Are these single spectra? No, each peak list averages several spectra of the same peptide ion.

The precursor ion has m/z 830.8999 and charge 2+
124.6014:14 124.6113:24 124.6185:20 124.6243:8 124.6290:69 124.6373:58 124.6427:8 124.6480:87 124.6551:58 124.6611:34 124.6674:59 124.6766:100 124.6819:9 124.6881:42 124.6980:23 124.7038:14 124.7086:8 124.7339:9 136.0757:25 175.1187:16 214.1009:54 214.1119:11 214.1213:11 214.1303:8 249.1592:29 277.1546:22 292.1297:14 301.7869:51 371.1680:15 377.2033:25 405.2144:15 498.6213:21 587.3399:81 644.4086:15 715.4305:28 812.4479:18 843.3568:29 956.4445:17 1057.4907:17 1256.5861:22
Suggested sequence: LYQAQTLSQQESHQ
Match probability: 90%
Other candidates: none close
Modified residues: none
Monoisotopic mass: 1659.7853 Da
Protein match: Bifunctional protein TrpGD (trpGD, P00904)
Taxon: Escherichia coli
Stretches of unproven order: L1-Y2, A4-Q5, S8-E11, S12-Q14
Peak assignments: y3 +SHQ at 371.1680, y7 at 843.3568, y8 +L at 956.4445, y9 +T at 1057.4907, y11 +AQ at 1256.5861, b2 +LY at 277.1546, b3 +Q at 405.2144, a2 at 249.1592, Y immonium at 136.0757

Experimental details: Sample: Escherichia coli. Fragmentation method: HCD.